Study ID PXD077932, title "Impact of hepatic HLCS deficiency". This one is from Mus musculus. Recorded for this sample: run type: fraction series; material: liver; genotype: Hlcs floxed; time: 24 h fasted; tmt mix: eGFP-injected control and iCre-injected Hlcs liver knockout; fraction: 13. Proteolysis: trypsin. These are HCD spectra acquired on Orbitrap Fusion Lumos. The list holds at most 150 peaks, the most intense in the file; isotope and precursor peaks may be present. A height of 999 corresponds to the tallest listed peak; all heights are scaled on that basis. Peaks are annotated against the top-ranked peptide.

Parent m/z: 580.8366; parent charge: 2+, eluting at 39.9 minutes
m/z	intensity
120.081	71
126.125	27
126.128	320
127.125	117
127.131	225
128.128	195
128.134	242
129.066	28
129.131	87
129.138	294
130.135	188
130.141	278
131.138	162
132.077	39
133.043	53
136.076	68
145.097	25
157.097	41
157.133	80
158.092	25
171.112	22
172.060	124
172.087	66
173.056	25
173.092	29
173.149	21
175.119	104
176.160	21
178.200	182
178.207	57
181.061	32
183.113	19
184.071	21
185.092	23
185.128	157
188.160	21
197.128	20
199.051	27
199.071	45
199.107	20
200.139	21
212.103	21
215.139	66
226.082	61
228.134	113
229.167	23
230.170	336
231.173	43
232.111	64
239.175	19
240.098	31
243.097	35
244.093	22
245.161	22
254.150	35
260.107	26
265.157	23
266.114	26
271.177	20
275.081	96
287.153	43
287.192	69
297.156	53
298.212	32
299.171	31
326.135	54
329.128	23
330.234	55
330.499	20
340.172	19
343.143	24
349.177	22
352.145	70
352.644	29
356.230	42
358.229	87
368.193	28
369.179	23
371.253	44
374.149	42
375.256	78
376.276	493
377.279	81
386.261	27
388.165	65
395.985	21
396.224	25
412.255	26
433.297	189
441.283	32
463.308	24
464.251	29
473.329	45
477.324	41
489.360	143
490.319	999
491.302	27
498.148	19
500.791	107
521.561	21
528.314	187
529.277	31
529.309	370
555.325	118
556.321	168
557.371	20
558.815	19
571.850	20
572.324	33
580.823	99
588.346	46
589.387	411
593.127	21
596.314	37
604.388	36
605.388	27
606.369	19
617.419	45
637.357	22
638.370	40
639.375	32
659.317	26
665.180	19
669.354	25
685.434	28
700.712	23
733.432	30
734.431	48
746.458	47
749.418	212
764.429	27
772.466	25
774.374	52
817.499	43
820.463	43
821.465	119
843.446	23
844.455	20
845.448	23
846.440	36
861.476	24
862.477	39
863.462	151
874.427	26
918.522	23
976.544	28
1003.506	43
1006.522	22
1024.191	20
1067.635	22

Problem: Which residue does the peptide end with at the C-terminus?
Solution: Lysine, written K.

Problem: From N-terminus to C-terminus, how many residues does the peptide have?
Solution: Peptide length = 9 residues.

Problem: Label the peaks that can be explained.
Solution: 376.276 (y1 +K(tmt)) | 433.297 (y2 +G) | 490.319 (y3 +G) | 589.387 (y4 +V) | 749.418 (y5 +C(cam)) | 863.462 (y6 +N) | 976.544 (y7 +L) | 185.128 (b2 +LA) | 298.212 (b3 +L) | 412.255 (b4 +N) | 846.440 (y6-NH3) | 157.133 (a2) | 572.324 (p-NH3++) | 299.171 (int(ALN)) | 374.149 (int(NC(cam)V)) | 388.165 (int(LNC(cam))) | 133.043 (immonium C(cam)) | 230.170 (cleaved tag) | 126.125 (reporter ion) | 126.128 (reporter ion) | 127.125 (reporter ion) | 127.131 (reporter ion) | 128.128 (reporter ion) | 128.134 (reporter ion) | 129.131 (reporter ion) | 129.138 (reporter ion) | 130.135 (reporter ion) | 130.141 (reporter ion) | 131.138 (reporter ion) | 231.173 (cleaved tag isotope) | 377.279 (y1 isotope)

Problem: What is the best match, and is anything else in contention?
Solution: {"LALNC(cam)VGGK(tmt)": "secure"}

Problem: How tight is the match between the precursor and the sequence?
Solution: m/z (calc) = 580.8366; error = 0.0 ppm.

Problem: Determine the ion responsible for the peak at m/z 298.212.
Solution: m/z 298.212: b3, the first 3 residues (LAL), charge 1+.

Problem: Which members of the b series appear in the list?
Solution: b2, b3 and b4.